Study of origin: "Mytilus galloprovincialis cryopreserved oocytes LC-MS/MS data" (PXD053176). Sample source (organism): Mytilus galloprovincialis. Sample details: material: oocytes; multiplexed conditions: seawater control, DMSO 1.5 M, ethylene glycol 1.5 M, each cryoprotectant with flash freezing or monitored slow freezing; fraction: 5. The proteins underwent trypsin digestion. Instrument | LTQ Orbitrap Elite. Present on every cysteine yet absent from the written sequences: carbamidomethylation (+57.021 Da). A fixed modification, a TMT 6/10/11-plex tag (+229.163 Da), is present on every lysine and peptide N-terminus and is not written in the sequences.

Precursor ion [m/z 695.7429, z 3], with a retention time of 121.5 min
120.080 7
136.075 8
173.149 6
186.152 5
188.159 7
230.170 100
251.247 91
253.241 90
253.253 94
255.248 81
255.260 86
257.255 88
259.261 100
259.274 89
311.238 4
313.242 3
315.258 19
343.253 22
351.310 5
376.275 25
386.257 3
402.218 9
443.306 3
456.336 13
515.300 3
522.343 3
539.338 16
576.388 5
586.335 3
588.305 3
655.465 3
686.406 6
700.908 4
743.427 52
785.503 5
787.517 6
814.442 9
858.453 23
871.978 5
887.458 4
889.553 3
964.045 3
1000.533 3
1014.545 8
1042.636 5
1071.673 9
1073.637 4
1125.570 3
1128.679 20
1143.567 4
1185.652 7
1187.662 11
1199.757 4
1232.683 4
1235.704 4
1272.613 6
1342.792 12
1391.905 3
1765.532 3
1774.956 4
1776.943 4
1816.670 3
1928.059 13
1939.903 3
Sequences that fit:
- ILKEEGVN[+0.9840]GFYK | confident
Modified residues: deamidation on N8
Elemental formula: C89[13C]12H160N17[15N]3O26
Calculated monoisotopic mass: 2084.2126 Da
Intensity explained: 26%
Bond coverage: 8 of 11
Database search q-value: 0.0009
Protein: Solute carrier family 25 (Mitochondrial phosphate transporter), member 3 (MGAL_10B006256, A0A8B6FIW7)
Observed mass: 2084.207 Da
Ion assignments: imm(F) (120.080) | imm(Y) (136.075) | whole tag (230.170) | a1 (315.258) | b1 (343.253) | y1 (376.275) | b2 (456.336) | y2 (539.338) | y3 (686.406) | y4 (743.427) | y5 (858.453) | y11 2+ (871.978) | y7 (1014.545) | b5 (1071.673) | y8-H2O (1125.570) | b8 (1342.792)